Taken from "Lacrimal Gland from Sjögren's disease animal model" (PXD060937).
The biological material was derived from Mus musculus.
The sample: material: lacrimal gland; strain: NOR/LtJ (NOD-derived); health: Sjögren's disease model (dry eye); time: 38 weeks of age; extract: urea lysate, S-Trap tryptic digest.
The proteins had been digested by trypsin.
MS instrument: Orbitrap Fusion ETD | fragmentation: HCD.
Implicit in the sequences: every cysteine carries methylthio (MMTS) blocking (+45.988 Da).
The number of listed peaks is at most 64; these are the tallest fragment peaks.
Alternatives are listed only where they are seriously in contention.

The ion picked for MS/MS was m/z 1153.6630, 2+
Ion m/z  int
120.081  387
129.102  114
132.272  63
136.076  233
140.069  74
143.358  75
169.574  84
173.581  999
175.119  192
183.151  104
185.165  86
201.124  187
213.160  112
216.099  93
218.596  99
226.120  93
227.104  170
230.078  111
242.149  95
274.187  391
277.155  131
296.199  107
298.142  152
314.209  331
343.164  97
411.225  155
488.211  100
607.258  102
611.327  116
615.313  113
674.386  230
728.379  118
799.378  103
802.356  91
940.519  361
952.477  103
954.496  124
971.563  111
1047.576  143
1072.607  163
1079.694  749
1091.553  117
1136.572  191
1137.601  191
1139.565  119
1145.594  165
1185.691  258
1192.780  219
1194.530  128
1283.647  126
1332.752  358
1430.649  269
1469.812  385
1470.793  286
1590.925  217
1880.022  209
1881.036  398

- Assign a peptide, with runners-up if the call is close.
  1. LVTLPEAIHFLTEIQVLDVR	confident

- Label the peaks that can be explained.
  120.081 (F immonium) | 175.119 (y1) | 185.165 (a2) | 213.160 (b2) | 274.187 (y2) | 296.199 (b3-H2O) | 298.142 (int(PEA)) | 314.209 (b3) | 411.225 (int(LPEA)) | 940.519 (y16 2+) | 971.563 (y8) | 1047.576 (y18 2+) | 1072.607 (y9) | 1185.691 (y10) | 1332.752 (y11) | 1469.812 (y12) | 1880.022 (y16) | 1881.036 (y16 13C)